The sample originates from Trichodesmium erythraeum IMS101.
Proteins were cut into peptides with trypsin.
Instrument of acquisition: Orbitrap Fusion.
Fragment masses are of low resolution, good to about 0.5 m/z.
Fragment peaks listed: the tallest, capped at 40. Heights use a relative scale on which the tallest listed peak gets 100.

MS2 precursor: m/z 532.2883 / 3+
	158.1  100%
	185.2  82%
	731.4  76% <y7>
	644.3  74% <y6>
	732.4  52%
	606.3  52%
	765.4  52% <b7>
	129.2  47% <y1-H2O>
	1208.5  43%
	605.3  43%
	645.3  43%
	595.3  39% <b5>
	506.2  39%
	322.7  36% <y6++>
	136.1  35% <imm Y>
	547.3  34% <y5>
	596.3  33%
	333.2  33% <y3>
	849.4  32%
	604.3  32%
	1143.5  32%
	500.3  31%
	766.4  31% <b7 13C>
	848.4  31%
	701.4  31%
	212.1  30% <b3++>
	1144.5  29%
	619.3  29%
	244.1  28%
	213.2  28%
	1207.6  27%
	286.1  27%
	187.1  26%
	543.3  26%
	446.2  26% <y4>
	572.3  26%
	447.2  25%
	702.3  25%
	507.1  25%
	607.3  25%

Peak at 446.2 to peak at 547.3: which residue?
The observed gap, 101.1, agrees with the residue mass of threonine (T), 101.0.

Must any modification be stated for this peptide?
Modifications to report: none.

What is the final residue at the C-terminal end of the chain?
Lysine, symbol K.

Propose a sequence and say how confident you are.
KYMATLGVSPTIGEK, 99%

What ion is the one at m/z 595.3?
m/z: 595.3 | Ion: b5 | Description: the first 5 residues (KYMAT), charge 1+

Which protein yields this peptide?
Calcium-translocating P-type ATPase, PMCA-type (Tery_4809, Q10VG7), residues 517 to 531.

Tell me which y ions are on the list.
y3, y4, y5, y6 and y7.